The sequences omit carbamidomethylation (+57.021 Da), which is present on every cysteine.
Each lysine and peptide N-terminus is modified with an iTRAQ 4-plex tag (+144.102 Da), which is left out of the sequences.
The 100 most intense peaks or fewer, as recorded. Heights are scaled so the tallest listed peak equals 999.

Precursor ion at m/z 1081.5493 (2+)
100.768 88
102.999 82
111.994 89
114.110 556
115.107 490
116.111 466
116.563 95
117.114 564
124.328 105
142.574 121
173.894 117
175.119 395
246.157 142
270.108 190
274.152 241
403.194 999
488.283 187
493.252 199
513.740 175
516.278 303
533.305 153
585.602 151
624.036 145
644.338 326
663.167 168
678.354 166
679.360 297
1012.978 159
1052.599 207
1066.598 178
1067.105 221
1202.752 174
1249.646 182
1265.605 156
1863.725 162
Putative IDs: {"EEIQPGDMVIIDQFIDR": "90%"}
Modified residues: only the fixed ones
Monoisotopic mass: 2161.0847 Da
Error: -0.3 ppm
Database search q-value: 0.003
From protein: S-methyl-5'-thioadenosine phosphorylase (Mtap, Q9CQ65)
Location: 100-116
Taxon: Mus musculus
Observed mass: 2161.084 Da
Residues whose order the peaks leave open: P5-D12, Q13-D16
Marked peaks: 114.11 is reporter | 115.11 is reporter | 116.11 is reporter | 117.11 is reporter | 175.12 is y1 | 246.16 is a1 | 270.11 is int. PGD | 274.15 is b1 | 403.19 is b2 | 488.28 is a3 | 516.28 is b3 | 644.34 is b4 | 678.35 is y5

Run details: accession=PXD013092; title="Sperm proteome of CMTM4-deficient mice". In terms of species, the sample is from Mus musculus. Experimental condition: material: sperm; itraq mix: Cmtm4 knockout and wild type. Proteins were digested with trypsin. MS instrument: Q Exactive.